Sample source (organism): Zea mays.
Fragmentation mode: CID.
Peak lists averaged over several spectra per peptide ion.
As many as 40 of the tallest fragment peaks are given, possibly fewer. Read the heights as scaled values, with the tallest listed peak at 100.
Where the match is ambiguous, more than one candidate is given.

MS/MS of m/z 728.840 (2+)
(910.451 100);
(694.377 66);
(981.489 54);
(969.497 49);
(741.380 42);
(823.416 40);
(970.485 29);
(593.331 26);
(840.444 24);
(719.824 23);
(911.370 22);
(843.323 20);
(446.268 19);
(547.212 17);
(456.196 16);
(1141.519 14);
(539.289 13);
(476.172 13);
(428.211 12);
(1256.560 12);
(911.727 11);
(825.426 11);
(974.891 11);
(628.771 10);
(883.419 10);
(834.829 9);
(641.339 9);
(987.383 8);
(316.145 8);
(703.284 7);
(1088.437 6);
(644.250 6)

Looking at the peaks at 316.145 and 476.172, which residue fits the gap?
The step is 160.027; cysteine (C) with carbamidomethylation has residue mass 160.031 and matches it.

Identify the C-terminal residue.
Arginine, i.e. R.

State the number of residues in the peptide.
13 amino acid residues.

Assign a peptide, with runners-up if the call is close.
* ISDC(cam)ASETFSAIR	firm, 99%

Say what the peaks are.
446.268 = y4+, 593.331 = y5+, 694.377 = y6+, 823.416 = y7+, 910.451 = y8+, 981.489 = y9+, 1141.519 = y10+, 1256.560 = y11+, 628.771 = y11++, 316.145 = b3+, 476.172 = b4+, 547.212 = b5+, 719.824 = parent-H2O++

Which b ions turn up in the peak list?
b3, b4 and b5.

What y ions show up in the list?
y4, y5, y6, y7, y8, y9, y10 and y11.

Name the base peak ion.
The ion observed at m/z 910.451 is y8+. It represents the last 8 residues (SETFSAIR), charge 1+.

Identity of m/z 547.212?
That's b5+ at m/z 547.212, in other words the first 5 residues (ISDCA), charge 1+.